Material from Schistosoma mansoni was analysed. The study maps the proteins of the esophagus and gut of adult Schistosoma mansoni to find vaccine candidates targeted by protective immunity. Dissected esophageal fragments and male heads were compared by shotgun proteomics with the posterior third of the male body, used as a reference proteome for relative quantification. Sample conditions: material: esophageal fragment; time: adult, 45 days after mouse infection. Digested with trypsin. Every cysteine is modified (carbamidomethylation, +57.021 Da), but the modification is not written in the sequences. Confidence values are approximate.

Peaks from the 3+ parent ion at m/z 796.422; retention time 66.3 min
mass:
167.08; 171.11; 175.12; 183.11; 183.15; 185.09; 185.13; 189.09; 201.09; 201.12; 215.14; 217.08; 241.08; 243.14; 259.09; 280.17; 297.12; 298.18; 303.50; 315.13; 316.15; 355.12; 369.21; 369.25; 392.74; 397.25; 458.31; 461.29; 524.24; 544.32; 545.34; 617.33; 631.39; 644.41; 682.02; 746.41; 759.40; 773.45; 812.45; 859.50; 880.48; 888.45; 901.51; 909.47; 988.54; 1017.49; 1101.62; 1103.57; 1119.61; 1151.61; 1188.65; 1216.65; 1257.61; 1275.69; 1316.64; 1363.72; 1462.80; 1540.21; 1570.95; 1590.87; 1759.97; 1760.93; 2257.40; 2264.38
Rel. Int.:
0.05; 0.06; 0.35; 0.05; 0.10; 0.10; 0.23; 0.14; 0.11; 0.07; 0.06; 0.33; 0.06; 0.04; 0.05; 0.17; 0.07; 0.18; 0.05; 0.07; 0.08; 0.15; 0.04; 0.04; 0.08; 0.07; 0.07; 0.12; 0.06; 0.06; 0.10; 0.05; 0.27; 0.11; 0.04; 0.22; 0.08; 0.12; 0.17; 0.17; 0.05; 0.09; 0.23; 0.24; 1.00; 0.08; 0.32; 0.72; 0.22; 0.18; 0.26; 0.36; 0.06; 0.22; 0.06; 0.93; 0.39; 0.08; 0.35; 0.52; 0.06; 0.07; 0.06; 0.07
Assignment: LAEENAPSIVFIDEIDAVGTKR - confident
Mods: none
Share of listed intensity explained: 56%
Precursor neutral mass: 2386.244 Da
Labelled peaks: PS-18 internal at 167.08, AV internal at 171.11, y1 at 175.12, SI-18 internal at 183.11, PS internal at 185.09, b2 at 185.13, AE internal at 201.09, SI internal at 201.12, EI-28 internal at 215.14, EE-18 internal at 241.08, EI internal at 243.14, EE internal at 259.09, PSI-18 internal at 280.17, ENA-18 internal at 297.12, PSI internal at 298.18, ENA internal at 315.13, APSI internal at 369.21, PSIV internal at 397.25, y4 at 461.29, PSIVF internal at 544.32, y6 at 631.39, y7 at 746.41, y8 at 859.50, y16^2+ at 880.48, y9 at 988.54, y10 at 1103.57, y11 at 1216.65, y12 at 1363.72, y13 at 1462.80, y16 at 1759.97